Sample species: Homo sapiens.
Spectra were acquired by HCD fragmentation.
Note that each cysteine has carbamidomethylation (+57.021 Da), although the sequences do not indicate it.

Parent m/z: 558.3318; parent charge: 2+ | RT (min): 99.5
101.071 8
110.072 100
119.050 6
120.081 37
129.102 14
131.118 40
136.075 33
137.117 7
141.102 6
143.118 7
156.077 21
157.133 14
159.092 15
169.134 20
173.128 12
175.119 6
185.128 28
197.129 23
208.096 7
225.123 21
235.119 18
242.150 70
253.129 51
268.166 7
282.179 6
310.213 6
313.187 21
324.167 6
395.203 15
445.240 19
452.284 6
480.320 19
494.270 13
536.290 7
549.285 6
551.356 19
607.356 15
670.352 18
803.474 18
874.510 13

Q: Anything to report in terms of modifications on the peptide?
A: No, nothing to report.

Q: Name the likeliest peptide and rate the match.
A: LQAPVLVAAPH
Chance of being right: 99%

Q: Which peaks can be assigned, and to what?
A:
101.071,immonium Q
110.072,immonium H
156.077,y1
169.134,int PV-CO
197.129,int PV
225.123,b2-NH3
235.119,y2-H2O
242.150,b2
253.129,y2
268.166,int APV
310.213,int PVL
313.187,b3
324.167,y3
395.203,y4
480.320,int PVLVA
494.270,y5
551.356,int PVLVAA
607.356,y6
803.474,y8
874.510,y9

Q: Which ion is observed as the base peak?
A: The annotation at m/z 110.072 is immonium H, which stands for the immonium ion of histidine.

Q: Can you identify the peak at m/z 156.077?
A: What appears at m/z 156.077 is y1, namely the last residue (H), charge 1+.